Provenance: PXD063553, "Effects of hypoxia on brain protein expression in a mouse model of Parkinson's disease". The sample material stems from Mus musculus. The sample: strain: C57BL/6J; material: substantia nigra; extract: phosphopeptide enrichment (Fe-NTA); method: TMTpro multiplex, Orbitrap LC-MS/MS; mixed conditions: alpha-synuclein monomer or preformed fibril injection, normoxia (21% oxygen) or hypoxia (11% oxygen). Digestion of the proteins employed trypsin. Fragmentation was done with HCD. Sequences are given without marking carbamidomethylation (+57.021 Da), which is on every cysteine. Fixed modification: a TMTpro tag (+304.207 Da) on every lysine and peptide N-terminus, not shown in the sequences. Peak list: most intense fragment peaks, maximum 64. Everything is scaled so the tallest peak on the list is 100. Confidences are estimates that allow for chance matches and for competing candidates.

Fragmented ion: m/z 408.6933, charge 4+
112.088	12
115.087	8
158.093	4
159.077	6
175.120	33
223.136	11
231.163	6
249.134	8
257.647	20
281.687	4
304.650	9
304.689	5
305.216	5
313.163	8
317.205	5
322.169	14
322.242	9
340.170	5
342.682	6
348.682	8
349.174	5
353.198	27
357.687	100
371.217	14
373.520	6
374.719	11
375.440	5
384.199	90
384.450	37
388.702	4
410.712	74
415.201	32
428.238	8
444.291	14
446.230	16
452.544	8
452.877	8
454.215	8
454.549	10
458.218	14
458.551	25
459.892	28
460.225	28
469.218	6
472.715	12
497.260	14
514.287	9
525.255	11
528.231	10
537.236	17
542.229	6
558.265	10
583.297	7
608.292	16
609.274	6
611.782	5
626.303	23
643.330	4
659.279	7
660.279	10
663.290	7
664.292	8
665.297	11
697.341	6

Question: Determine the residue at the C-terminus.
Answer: R, arginine.

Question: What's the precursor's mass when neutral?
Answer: Applying (m/z − 1.00728) × 4 yields 1630.744 Da.

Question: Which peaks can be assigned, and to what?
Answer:
- 112.088: Imm-R-NH3
- 158.093: y1-NH3
- 175.120: y1
- 223.136: y4++
- 231.163: b1++
- 257.647: y5-H3PO4++
- 305.216: whole tag
- 322.169: y6-H3PO4++
- 353.198: b3++
- 357.687: y7-H3PO4++
- 371.217: y3-NH3
- 384.199: precursor-H3PO4++++
- 384.450: precursor-H3PO4++++ iso1
- 410.712: b4++
- 415.201: y8-H3PO4++
- 428.238: y4-NH3
- 446.230: b5++
- 472.715: y9-H3PO4++
- 514.287: y5-H3PO4
- 537.236: y10-H3PO4++
- 643.330: y6-H3PO4

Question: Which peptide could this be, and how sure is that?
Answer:
  REDDAES[+79.9663]GGRR (confidence 99%)

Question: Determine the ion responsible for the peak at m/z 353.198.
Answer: The peak at m/z 353.198 comes from b3++, that is, the first 3 residues (RED), charge 2+.

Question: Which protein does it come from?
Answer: Band 4.1-like protein 1 (Epb41l1, Q9Z2H5), residues 455 to 465.